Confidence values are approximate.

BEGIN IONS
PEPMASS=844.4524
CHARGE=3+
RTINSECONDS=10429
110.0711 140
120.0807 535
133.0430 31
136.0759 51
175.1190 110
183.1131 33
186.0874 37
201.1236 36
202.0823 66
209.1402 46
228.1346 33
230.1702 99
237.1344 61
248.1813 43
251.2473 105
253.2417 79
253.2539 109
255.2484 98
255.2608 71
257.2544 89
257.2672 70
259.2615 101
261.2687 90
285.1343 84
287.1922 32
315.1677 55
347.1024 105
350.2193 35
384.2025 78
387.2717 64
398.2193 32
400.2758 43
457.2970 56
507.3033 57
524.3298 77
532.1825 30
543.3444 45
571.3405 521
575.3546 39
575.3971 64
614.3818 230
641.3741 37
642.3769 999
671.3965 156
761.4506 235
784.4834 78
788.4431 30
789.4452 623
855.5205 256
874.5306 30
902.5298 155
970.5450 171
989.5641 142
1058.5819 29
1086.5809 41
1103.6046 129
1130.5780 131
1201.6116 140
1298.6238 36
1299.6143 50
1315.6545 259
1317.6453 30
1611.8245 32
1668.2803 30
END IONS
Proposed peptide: (+229.16)-GLGNAFLSNINAC(+57.02)DAIFHVIR [0.99]
Modified residues: a TMT 6/10/11-plex tag on the N-terminus and carbamidomethylation on C13
Monoisotopic mass: 2530.3318 Da
Mass error: +1.4 ppm
Explained intensity: 83%
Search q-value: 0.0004
Organism: Mytilus galloprovincialis
Precursor neutral mass: 2530.335 Da
Residues whose order the peaks leave open: V19-I20
Assignments:
110.0711 imm(H)
120.0807 imm(F)
133.0430 imm(C(cam))
175.1190 y1+
183.1131 LS-H2O internal
186.0874 NA internal
201.1236 LS internal
202.0823 SN internal
209.1402 HV-CO internal
228.1346 NI internal
230.1702 tag ion
237.1344 HV internal
285.1343 FH internal
287.1922 b1+
315.1677 LSN internal
347.1024 AC(+57.02)D internal
350.2193 HVI internal
384.2025 FHV internal
387.2717 y3+
398.2193 IFH internal
400.2758 b2+
457.2970 b3+
507.3033 y4-NH3+
524.3298 y4+
543.3444 a4+
571.3405 b4+
614.3818 a5+
642.3769 b5+
671.3965 y5+
761.4506 a6+
784.4834 y6+
789.4452 b6+
855.5205 y7+
874.5306 a7+
902.5298 b7+
970.5450 y8+
989.5641 b8+
1086.5809 b9-NH3+
1103.6046 b9+
1130.5780 y9+
1201.6116 y10+
1298.6238 y11-NH3+
1315.6545 y11+

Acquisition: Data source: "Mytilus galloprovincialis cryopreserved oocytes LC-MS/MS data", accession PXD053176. Taxon: Mytilus galloprovincialis. Experimental condition: material: oocytes; multiplexed conditions: seawater control, DMSO 1.5 M, ethylene glycol 1.5 M, each cryoprotectant with flash freezing or monitored slow freezing; fraction: 8. Digestion protease: trypsin. Instrument | LTQ Orbitrap Elite.